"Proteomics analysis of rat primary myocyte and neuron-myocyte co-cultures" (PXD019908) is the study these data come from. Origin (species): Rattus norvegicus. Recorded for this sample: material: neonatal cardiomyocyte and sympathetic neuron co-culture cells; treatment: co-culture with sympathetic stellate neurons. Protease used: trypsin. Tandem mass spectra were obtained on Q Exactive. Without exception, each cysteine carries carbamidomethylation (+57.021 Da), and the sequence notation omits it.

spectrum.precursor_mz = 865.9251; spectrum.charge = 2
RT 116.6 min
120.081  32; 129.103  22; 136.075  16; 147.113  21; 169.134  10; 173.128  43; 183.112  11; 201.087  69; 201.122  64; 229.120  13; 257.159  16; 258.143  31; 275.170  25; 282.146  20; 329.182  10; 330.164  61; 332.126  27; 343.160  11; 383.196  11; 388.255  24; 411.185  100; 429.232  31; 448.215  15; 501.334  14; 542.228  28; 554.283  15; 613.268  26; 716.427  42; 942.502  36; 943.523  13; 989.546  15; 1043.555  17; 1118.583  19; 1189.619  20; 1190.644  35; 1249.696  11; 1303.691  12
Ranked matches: {"(pyro)-QVAEMAECIGSALIQK": "99%"}
PTMs: cyclisation to pyroglutamate on the N-terminus; Theoretical neutral mass: 1729.8379 Da; Matched intensity: 55%; Cleavages seen: 10 of 15; Organism: Rattus norvegicus; Residues whose order the peaks leave open: Q1-A3, C8-I9, G10-A12
Peak identities:
147.113: y1
275.170: y2
388.255: y3
501.334: y4
716.427: y7
989.546: y9
1118.583: y10
1189.619: y11
282.146: b3
411.185: b4
542.228: b5
613.268: b6
129.103: y1-H2O
257.159: y2-H2O
258.143: y2-NH3
183.112: a2
201.087: internal-AE
329.182: internal-IGSA
332.126: internal-AEM